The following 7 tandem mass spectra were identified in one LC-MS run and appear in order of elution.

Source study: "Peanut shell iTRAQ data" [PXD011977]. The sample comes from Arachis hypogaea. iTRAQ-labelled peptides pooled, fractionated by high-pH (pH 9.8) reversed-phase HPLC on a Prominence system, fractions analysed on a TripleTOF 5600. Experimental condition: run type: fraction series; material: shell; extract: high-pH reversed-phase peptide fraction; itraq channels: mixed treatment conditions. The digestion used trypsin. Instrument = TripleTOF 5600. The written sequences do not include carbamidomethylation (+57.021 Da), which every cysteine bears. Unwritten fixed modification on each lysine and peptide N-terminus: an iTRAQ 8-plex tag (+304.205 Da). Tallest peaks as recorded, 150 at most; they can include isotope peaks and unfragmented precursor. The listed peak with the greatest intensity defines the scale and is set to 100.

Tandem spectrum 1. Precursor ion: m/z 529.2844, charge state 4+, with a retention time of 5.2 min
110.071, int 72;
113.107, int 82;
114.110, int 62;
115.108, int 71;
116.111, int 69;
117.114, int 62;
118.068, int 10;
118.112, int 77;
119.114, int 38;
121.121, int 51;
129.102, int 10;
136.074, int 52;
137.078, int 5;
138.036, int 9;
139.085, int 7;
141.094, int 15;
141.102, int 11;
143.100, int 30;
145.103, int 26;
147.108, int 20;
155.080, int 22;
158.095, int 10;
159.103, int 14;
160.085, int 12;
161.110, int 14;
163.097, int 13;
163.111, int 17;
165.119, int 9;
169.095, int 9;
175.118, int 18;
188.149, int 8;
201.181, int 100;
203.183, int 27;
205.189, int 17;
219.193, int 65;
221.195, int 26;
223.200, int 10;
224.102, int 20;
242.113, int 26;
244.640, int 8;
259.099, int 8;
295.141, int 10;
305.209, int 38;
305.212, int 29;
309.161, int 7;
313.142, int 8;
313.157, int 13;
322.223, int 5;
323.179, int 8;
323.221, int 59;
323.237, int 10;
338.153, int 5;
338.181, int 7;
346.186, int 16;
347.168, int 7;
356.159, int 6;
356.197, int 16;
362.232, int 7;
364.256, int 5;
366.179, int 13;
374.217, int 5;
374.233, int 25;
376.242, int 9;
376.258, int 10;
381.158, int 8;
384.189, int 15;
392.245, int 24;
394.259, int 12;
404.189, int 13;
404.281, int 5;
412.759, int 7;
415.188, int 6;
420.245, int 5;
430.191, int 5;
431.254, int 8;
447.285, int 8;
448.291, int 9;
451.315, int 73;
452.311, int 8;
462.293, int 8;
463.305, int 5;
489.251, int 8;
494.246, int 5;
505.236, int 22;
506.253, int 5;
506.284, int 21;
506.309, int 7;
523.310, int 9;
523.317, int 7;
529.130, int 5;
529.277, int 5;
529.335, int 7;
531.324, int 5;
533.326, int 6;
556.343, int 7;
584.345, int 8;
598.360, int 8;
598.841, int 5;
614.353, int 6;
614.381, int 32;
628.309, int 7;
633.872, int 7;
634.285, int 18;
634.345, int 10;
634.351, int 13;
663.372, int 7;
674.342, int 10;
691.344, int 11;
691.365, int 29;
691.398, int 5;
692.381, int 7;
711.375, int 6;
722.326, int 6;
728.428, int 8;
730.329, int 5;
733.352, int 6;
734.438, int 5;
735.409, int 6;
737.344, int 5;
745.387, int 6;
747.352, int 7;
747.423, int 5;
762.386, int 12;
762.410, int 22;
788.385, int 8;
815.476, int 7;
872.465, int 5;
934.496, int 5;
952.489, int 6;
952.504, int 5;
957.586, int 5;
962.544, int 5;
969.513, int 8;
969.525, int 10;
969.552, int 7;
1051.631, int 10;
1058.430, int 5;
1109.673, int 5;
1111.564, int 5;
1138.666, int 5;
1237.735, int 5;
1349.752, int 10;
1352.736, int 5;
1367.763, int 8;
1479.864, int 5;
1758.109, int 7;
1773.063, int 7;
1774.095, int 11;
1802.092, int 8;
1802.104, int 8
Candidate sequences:
- SNQGAPGSAAPGSNYK: very high, 99%
Marked peaks: 113.107 -> tag reporter; 114.110 -> tag reporter; 115.108 -> tag reporter; 116.111 -> tag reporter; 117.114 -> tag reporter; 118.112 -> tag reporter; 119.114 -> tag reporter; 121.121 -> tag reporter; 136.074 -> imm Y; 137.078 -> imm Y M+1; 305.212 -> intact tag; 356.197 -> y(3)-NH3(2+); 392.245 -> b(1); 451.315 -> y(1); 489.251 -> b(2)-NH3; 506.284 -> b(2); 614.381 -> y(2); 634.345 -> b(3); 663.372 -> a(4); 674.342 -> b(4)-NH3; 691.365 -> b(4); 728.428 -> y(3); 745.387 -> b(5)-NH3; 762.410 -> b(5); 872.465 -> y(5); 952.504 -> y(6)-NH3; 969.525 -> y(6)

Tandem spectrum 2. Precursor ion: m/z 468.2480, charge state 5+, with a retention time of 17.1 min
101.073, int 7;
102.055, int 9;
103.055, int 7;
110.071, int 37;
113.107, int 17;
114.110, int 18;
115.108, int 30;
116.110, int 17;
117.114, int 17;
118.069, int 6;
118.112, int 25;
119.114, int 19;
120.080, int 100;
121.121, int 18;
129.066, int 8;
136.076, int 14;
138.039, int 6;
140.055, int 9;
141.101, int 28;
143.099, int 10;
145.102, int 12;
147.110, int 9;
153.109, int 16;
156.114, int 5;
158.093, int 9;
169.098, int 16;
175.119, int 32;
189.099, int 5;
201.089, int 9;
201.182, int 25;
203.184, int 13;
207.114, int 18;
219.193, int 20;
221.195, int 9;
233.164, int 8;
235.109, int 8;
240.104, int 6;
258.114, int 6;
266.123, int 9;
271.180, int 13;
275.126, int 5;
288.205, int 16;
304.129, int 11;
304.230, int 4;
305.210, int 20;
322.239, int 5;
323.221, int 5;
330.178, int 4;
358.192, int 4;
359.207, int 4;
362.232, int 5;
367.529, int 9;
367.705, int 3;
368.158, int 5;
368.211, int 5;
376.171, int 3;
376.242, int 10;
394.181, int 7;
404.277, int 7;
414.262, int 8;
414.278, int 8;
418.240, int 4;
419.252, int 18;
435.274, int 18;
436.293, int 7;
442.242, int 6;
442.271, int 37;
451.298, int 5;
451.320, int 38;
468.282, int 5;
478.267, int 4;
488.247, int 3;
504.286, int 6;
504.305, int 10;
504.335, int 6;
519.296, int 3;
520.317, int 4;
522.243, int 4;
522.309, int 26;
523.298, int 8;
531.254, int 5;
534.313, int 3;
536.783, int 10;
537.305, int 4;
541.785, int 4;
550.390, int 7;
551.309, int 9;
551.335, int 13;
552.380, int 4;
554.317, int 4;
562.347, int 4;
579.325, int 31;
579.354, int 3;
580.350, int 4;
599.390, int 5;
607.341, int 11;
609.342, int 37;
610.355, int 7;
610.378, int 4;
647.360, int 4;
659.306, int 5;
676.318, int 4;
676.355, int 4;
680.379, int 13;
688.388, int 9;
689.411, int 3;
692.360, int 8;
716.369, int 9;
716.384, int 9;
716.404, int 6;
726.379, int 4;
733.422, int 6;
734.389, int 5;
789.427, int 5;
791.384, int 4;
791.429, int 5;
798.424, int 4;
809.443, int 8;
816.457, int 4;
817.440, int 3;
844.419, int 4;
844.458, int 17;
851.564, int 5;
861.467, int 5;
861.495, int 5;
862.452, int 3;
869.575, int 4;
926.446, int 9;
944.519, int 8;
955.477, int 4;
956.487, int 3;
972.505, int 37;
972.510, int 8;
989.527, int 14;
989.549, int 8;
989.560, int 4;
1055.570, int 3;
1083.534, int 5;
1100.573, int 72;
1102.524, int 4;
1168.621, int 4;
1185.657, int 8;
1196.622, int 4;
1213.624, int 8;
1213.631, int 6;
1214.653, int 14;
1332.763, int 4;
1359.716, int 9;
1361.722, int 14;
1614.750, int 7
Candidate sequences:
- HHHQQQLFPAEASSFLR: very high, 99%
Marked peaks: 101.073 -> imm Q; 102.055 -> imm E; 110.071 -> imm H; 113.107 -> tag reporter; 114.110 -> tag reporter; 115.108 -> tag reporter; 116.110 -> tag reporter; 117.114 -> tag reporter; 118.112 -> tag reporter; 119.114 -> tag reporter; 121.121 -> tag reporter; 158.093 -> y(1)-NH3; 175.119 -> y(1); 271.180 -> y(2)-NH3; 288.205 -> y(2); 367.529 -> b(6)(3+); 414.278 -> a(1); 418.240 -> y(3)-NH3; 435.274 -> y(3); 442.271 -> b(1); 504.286 -> y(4)-H2O; 522.243 -> int HQQQ; 522.309 -> y(4); 541.785 -> b(6)-H2O(2+); 551.335 -> a(2); 579.325 -> b(2); 607.341 -> b(7)(2+); 609.342 -> y(5); 680.379 -> y(6); 688.388 -> a(3); 716.384 -> b(3); 816.457 -> a(4); 844.458 -> b(4); 862.452 -> y(8)-H2O; 944.519 -> a(5); 955.477 -> b(5)-NH3; 956.487 -> b(5)-NH3 M+1; 972.505 -> b(5); 1083.534 -> b(6)-NH3; 1100.573 -> b(6); 1185.657 -> a(7); 1196.622 -> b(7)-NH3; 1213.631 -> b(7)

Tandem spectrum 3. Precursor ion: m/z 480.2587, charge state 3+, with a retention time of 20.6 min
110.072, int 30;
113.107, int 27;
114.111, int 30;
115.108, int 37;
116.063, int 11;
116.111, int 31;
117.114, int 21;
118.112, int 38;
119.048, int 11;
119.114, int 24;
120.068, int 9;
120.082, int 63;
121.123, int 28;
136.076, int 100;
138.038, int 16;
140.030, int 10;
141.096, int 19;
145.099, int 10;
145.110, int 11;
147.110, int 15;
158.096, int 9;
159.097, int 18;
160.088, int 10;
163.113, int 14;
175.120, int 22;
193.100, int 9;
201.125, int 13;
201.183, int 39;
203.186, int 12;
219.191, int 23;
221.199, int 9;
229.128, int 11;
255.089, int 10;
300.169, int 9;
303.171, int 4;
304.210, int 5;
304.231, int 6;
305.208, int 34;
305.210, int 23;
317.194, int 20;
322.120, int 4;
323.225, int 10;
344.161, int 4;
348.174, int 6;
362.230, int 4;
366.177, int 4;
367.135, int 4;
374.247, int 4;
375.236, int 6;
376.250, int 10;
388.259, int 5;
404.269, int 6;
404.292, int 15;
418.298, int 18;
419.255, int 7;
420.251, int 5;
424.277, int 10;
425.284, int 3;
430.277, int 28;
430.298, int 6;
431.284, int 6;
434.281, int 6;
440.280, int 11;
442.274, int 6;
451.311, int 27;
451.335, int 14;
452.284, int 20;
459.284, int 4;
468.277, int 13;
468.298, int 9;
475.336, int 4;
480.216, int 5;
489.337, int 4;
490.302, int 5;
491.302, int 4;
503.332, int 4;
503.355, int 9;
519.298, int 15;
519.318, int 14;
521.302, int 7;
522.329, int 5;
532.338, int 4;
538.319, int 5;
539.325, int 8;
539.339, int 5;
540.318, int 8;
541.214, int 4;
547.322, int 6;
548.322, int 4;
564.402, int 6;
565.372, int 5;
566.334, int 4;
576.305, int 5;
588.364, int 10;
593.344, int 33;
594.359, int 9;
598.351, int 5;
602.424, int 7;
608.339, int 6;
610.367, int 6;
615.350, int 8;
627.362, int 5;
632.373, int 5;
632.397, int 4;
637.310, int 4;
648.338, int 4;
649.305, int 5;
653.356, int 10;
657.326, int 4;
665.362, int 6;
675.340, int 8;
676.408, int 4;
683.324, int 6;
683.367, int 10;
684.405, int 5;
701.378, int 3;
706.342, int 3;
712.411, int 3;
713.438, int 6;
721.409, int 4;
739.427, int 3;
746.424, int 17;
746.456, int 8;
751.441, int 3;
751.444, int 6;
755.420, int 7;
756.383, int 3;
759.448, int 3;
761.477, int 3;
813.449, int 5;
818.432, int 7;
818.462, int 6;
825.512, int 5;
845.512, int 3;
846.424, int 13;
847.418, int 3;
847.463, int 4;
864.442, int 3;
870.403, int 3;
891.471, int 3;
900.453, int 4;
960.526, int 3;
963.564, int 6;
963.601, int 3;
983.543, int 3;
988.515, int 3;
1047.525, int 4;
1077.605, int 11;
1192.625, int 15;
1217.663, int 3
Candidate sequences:
- FSSGYYLAAR: very high, 99%
Marked peaks: 113.107 -> tag reporter; 114.111 -> tag reporter; 115.108 -> tag reporter; 116.111 -> tag reporter; 117.114 -> tag reporter; 118.112 -> tag reporter; 119.114 -> tag reporter; 136.076 -> imm Y; 175.120 -> y(1); 229.128 -> y(2)-NH3; 300.169 -> y(3)-NH3; 317.194 -> y(3); 430.277 -> y(4); 431.284 -> y(4) M+1; 452.284 -> b(1); 521.302 -> b(2)-H2O; 539.325 -> b(2); 576.305 -> y(5)-NH3; 593.344 -> y(5); 598.351 -> a(3); 608.339 -> b(3)-H2O; 665.362 -> b(4)-H2O; 683.367 -> b(4); 818.432 -> a(5); 846.424 -> b(5); 900.453 -> y(8)

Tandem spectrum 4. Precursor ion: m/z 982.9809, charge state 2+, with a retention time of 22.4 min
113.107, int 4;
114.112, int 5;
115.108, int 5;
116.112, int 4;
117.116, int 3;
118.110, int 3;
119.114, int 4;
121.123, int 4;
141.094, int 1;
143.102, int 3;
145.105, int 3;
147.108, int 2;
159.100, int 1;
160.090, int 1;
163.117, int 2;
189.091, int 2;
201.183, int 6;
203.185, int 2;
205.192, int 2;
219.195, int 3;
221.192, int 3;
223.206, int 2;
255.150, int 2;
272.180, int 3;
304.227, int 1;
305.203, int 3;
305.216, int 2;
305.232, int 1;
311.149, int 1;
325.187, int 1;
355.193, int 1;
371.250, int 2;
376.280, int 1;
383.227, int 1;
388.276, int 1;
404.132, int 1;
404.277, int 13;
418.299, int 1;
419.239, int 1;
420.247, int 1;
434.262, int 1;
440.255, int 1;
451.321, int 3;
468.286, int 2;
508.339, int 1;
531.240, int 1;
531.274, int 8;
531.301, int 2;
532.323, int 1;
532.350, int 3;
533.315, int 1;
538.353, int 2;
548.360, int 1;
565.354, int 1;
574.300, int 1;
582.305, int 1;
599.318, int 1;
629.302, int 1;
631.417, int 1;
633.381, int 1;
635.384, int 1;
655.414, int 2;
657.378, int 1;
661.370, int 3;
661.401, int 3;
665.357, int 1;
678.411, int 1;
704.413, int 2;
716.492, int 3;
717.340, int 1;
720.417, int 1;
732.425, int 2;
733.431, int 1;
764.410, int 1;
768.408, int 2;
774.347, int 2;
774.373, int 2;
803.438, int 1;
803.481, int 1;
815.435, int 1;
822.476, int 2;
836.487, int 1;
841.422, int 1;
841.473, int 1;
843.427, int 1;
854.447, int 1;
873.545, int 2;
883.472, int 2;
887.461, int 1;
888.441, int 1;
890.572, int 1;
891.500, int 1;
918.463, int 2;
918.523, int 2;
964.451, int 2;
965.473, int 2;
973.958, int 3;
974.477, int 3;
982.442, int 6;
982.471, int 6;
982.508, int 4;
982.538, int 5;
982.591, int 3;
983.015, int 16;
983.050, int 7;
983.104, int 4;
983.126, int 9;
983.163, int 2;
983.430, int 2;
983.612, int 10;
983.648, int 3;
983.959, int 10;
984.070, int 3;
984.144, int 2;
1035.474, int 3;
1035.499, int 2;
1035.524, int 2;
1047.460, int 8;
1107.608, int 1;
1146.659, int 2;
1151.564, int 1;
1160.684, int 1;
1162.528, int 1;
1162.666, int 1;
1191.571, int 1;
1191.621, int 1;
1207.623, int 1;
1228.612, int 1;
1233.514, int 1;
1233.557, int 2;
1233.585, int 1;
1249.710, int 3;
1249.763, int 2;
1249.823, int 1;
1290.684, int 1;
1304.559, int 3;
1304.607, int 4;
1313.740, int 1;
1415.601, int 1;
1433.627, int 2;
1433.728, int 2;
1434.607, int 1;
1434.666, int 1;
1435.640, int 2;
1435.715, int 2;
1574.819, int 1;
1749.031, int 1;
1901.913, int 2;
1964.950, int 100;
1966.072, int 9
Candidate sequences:
- VQEAADCLGADCVPR: very high, 99%
Marked peaks: 113.107 -> tag reporter; 114.112 -> tag reporter; 115.108 -> tag reporter; 116.112 -> tag reporter; 117.116 -> tag reporter; 118.110 -> tag reporter; 119.114 -> tag reporter; 121.123 -> tag reporter; 255.150 -> y(2)-NH3; 305.216 -> intact tag; 371.250 -> y(3); 376.280 -> a(1); 404.277 -> b(1); 531.274 -> y(4); 532.350 -> b(2); 633.381 -> a(3); 661.370 -> b(3); 717.340 -> y(6); 732.425 -> b(4); 733.431 -> b(4) M+1; 774.347 -> y(7); 887.461 -> y(8); 973.958 -> parent-H2O(2+); 974.477 -> parent-NH3(2+); 1047.460 -> y(9); 1162.528 -> y(10); 1191.621 -> b(8); 1233.557 -> y(11); 1304.559 -> y(12); 1415.601 -> y(13)-H2O; 1433.627 -> y(13); 1434.666 -> b(11); 1964.950 -> parent

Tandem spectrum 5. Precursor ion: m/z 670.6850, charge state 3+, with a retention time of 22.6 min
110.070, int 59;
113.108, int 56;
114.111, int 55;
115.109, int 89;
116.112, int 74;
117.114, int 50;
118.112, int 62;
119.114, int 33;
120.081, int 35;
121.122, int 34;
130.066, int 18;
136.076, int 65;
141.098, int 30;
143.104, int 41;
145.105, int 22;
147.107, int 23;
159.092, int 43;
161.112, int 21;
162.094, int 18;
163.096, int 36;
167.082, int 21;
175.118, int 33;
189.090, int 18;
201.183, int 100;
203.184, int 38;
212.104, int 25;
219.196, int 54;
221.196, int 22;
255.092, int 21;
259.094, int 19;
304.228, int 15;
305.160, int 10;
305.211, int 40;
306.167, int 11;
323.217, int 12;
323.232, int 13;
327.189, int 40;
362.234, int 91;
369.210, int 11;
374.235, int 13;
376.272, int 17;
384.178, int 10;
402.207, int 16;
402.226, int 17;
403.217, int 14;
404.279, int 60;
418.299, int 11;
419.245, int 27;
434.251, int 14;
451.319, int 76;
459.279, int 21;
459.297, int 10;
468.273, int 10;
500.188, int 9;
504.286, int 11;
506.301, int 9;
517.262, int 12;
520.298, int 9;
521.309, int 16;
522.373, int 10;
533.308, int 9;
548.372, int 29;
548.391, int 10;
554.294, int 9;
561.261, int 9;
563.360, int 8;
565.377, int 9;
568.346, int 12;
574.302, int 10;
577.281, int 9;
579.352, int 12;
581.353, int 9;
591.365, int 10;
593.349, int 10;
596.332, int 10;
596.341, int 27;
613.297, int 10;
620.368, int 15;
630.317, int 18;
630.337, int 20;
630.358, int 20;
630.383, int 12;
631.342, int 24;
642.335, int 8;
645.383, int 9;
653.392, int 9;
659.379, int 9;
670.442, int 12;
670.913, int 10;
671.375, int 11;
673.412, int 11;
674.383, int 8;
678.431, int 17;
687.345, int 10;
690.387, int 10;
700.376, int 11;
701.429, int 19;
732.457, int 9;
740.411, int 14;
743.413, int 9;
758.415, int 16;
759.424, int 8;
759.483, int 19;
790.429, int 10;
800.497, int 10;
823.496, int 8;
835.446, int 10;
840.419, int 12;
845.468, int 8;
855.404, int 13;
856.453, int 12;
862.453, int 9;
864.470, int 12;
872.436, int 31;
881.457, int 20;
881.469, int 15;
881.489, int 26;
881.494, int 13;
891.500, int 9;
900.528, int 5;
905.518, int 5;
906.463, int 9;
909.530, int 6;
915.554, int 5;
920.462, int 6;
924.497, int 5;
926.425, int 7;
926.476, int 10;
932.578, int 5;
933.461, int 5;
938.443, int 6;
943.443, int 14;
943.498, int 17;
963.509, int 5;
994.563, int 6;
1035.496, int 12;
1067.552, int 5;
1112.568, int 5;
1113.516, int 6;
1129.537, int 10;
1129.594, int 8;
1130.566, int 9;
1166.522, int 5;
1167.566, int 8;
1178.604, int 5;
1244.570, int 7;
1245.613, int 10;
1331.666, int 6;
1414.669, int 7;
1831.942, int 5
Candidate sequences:
- GPHGLDWANQPNPFR: very high, 99%
Marked peaks: 110.070 -> imm H; 113.108 -> tag reporter; 114.111 -> tag reporter; 115.109 -> tag reporter; 116.112 -> tag reporter; 117.114 -> tag reporter; 118.112 -> tag reporter; 119.114 -> tag reporter; 121.122 -> tag reporter; 159.092 -> imm W; 175.118 -> y(1); 305.160 -> y(2)-NH3; 305.211 -> intact tag; 327.189 -> b(4)(2+); 362.234 -> b(1); 402.207 -> y(3)-NH3; 419.245 -> y(3); 459.279 -> b(2); 568.346 -> a(3); 596.341 -> b(3); 613.297 -> y(5)-NH3; 630.337 -> y(5); 855.404 -> y(7)-NH3; 872.436 -> y(7); 881.469 -> b(6); 1067.552 -> b(7); 1129.537 -> y(9); 1244.570 -> y(10); 1414.669 -> y(12)

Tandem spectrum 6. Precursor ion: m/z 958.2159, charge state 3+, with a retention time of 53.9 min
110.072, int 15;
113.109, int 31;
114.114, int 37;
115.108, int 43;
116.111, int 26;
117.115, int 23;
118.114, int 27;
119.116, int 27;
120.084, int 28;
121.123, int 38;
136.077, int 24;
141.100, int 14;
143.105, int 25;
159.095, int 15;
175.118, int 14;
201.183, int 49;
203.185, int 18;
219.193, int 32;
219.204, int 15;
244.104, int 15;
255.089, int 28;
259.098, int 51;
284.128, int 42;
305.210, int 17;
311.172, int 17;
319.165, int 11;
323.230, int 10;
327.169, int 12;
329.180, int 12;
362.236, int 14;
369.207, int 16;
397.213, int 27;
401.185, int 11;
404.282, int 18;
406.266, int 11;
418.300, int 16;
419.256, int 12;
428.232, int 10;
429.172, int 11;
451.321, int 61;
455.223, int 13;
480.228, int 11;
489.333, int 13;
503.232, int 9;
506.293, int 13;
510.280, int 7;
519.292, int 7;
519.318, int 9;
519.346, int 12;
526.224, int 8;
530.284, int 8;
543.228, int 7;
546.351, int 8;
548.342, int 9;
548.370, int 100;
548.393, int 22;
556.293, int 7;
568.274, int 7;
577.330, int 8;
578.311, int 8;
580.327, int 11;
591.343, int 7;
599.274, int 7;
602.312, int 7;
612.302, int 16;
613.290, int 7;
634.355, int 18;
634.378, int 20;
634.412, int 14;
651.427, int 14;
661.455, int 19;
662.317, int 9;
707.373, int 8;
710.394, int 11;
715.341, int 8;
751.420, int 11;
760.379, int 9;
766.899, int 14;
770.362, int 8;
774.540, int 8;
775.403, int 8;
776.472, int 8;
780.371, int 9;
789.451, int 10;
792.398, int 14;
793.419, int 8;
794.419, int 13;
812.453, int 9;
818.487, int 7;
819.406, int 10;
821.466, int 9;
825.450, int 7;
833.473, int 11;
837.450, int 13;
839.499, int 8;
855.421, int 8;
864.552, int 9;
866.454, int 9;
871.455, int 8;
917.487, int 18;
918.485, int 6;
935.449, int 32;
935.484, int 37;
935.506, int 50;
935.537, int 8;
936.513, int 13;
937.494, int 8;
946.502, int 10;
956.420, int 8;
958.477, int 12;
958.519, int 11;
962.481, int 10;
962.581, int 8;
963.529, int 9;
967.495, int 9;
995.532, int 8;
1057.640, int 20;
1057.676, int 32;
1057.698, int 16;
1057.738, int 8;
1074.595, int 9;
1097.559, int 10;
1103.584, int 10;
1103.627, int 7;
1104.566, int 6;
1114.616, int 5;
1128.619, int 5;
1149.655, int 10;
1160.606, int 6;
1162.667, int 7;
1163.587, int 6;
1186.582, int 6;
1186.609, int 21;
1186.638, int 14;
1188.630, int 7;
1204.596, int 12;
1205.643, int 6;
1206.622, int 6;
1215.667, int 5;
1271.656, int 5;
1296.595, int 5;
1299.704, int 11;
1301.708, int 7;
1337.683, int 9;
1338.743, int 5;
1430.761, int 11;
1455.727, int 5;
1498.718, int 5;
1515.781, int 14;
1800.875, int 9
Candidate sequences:
- TLDWDPATLNTLGIPGEILPK: very high, 99%
Taxon: Arachis hypogaea
Marked peaks: 113.109 -> tag reporter; 114.114 -> tag reporter; 115.108 -> tag reporter; 116.111 -> tag reporter; 117.115 -> tag reporter; 118.114 -> tag reporter; 119.116 -> tag reporter; 121.123 -> tag reporter; 397.213 -> int IPGE; 406.266 -> b(1); 451.321 -> y(1); 519.346 -> b(2); 548.370 -> y(2); 634.378 -> b(3); 661.455 -> y(3); 774.540 -> y(4); 917.487 -> b(5)-H2O; 918.485 -> b(5)-H2O M+1; 935.484 -> b(5); 1057.640 -> y(7); 1103.584 -> b(7); 1186.609 -> b(8)-H2O; 1204.596 -> b(8); 1299.704 -> b(9)-H2O; 1515.781 -> b(11)-NH3

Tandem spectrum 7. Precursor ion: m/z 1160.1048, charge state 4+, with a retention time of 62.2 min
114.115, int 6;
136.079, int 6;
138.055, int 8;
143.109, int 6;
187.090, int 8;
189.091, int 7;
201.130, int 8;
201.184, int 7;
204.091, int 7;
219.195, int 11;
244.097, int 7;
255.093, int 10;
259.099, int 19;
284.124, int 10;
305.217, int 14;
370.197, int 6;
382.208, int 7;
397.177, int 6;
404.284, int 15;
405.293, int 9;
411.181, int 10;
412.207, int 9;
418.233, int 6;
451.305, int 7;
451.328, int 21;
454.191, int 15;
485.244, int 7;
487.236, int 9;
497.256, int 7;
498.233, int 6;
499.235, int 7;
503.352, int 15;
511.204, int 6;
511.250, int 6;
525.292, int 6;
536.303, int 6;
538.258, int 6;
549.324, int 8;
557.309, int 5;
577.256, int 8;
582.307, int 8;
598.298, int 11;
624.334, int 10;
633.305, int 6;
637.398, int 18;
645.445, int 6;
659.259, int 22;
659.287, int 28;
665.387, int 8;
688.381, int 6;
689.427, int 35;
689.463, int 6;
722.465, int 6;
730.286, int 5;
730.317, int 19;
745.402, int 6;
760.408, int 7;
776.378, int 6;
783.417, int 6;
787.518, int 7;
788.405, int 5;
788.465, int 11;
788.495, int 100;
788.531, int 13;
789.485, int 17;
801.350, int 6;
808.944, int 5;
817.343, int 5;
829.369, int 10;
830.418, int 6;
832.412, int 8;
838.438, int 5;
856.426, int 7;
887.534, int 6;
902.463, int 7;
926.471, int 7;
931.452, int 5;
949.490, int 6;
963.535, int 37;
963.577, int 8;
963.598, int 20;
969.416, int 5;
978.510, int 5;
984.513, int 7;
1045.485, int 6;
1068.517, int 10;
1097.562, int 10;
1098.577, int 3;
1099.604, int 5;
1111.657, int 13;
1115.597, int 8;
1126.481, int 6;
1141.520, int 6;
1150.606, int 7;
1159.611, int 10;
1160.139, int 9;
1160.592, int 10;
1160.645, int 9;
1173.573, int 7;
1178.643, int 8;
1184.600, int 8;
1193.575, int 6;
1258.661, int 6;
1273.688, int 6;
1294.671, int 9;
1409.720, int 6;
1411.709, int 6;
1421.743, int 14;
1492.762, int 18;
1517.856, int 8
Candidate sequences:
- VVWVPPEYGDAVASVSADGVVSLWEEVAQDSQPTQWK: high, 90%
Taxon: Arachis hypogaea
Marked peaks: 114.115 -> tag reporter; 404.284 -> b(1); 503.352 -> b(2); 637.398 -> y(2); 689.427 -> b(3); 788.495 -> b(4); 1111.657 -> b(7); 1178.643 -> y(7); 1294.671 -> y(20)-H2O(2+); 1421.743 -> y(9); 1492.762 -> y(10)